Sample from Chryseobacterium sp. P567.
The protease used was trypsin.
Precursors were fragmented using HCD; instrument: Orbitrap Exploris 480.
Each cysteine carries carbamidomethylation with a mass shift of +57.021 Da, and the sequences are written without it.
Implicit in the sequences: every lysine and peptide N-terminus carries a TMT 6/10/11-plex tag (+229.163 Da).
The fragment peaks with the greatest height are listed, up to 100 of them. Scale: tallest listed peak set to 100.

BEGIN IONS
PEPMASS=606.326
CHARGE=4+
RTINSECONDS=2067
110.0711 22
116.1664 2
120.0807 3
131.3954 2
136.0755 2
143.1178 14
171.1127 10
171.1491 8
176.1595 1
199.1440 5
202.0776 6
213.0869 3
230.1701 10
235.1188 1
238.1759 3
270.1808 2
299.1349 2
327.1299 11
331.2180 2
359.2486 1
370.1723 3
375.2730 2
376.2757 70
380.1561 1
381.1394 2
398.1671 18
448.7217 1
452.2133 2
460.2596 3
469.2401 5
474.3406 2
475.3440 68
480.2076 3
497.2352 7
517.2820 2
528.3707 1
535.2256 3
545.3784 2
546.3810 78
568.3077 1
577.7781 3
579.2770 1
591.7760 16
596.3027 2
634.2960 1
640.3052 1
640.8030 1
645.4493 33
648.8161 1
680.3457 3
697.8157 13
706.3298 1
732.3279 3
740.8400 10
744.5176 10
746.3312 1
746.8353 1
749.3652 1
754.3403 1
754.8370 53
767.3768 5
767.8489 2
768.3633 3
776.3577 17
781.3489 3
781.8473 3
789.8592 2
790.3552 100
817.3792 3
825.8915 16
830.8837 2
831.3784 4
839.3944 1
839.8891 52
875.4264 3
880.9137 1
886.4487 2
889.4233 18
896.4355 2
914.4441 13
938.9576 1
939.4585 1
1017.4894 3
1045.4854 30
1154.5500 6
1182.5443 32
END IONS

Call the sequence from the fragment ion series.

The precursor's neutral mass is 2421.275 Da, given m/z 606.326 and charge 4+.

y ions read from the C-terminal end; the starting point is water plus a proton (19.018):
y1 376.2757: +357.2579 = K(+229.16)
y2 475.3440: +99.0683 = V
y3 546.3810: +71.0370 = A
y4 645.4493: +99.0683 = V
y5 744.5176: +99.0683 = V
Going from the last y ion to the whole peptide (MH+): 1677.76 = a gap, left open

b ions in order from the N-terminus, measured from a proton (1.007):
b1 331.2180: +330.2107 = T with the terminal +229.16
b2 460.2596: +129.0416 = E
b3 517.2820: +57.0224 = G
b4 680.3457: +163.0637 = Y
b5 767.3768: +87.0311 = S
b6 914.4441: +147.0673 = F
b7 1045.4854: +131.0413 = M
b8 1182.5443: +137.0589 = H

b 1182.5443 plus y 744.5176 differs from the neutral mass plus two protons by 496.23 = a gap, left open

Together the steps give TEGYSFMH[496.23]VVAVK, with each open stretch written as its mass.

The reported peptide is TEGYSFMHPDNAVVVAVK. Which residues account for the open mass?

The gap of 496.23 is PDNAV, calculated 496.228.
The peptide's calculated mass is 2421.277 Da.

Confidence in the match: high, 99%
Annotated peaks: 110.07 is immonium H | 120.08 is immonium F | 136.08 is immonium Y | 143.12 is internal AV-CO | 171.11 is internal AV | 171.15 is internal VV-CO | 199.14 is internal VV | 213.09 is internal PD | 230.17 is tag ion | 235.12 is internal HP | 238.18 is y2++ | 270.18 is internal AVV | 327.13 is internal PDN | 331.22 is b1 | 359.25 is y1-NH3 | 376.28 is y1 | 398.17 is internal PDNA | 460.26 is b2 | 475.34 is y2 | 497.24 is internal PDNAV | 517.28 is b3 | 528.37 is y3-H2O | 546.38 is y3 | 591.78 is b8++ | 596.30 is internal PDNAVV | 640.31 is b9++ | 640.80 is b9++ 13C | 645.45 is y4 | 680.35 is b4 | 697.82 is b10++ | 744.52 is y5 | 746.33 is b11-NH3++ | 746.84 is b11-NH3++ 13C | 749.37 is b5-H2O | 754.84 is b11++ | 767.38 is b5 | 781.35 is b12-H2O++ | 781.85 is b12-NH3++ | 790.36 is b12++ | 830.88 is b13-H2O++ | 831.38 is b13-NH3++ | 839.89 is b13++ | 880.91 is b14-NH3++ | 886.45 is a6 | 889.42 is b14++ | 896.44 is b6-H2O | 914.44 is b6 | 938.96 is b15++ | 939.46 is b15++ 13C | 1017.49 is a7 | 1045.49 is b7 | 1154.55 is a8 | 1182.54 is b8